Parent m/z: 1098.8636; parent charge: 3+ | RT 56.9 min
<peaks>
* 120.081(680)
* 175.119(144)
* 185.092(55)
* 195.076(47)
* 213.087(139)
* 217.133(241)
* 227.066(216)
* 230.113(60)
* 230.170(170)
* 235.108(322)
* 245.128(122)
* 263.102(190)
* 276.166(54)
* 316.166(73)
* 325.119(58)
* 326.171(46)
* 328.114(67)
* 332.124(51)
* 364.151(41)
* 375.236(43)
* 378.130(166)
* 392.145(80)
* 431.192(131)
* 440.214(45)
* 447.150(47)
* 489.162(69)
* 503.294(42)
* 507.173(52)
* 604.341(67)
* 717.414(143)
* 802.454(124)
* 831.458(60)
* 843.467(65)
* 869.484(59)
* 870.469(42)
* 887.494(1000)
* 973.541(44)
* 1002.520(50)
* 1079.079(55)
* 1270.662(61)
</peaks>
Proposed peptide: [+42.0106]-SDFDSNPFADPDLNNPFK[+229.1629]DPSVTQVTR, probability 90%
Modified residues: acetylation on the N-terminus and a TMT 6/10/11-plex tag on K18
Explained intensity: 92%
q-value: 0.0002
Organism: Rattus norvegicus
Explained peaks:
y1 175.119
y2 276.166
y3 375.236
y4 503.294
y5 604.341
y8 887.494
y9 1002.520
y12++ 802.454
y17++ 1079.079
b3 392.145
b4 507.173
y8-H2O 869.484
y8-NH3 870.469
b2-H2O 227.066
b4-H2O 489.162
a3 364.151
internal PS 185.092
internal DP 213.087
internal PF-CO 217.133
internal TQ 230.113
internal DF-CO 235.108
internal PF 245.128
internal DF 263.102
internal PFA 316.166
internal PDL 326.171
internal DPD 328.114
internal DFD 378.130
internal PFAD 431.192
internal PDLN 440.214
internal PFK[+229.1629]D 717.414
imm(F) 120.081
whole tag 230.170

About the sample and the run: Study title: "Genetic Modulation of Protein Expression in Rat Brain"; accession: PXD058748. Taxonomy: Rattus norvegicus. Sample details: material: whole brain. Peptides were produced with trypsin as the protease. Acquired on Orbitrap Fusion with HCD.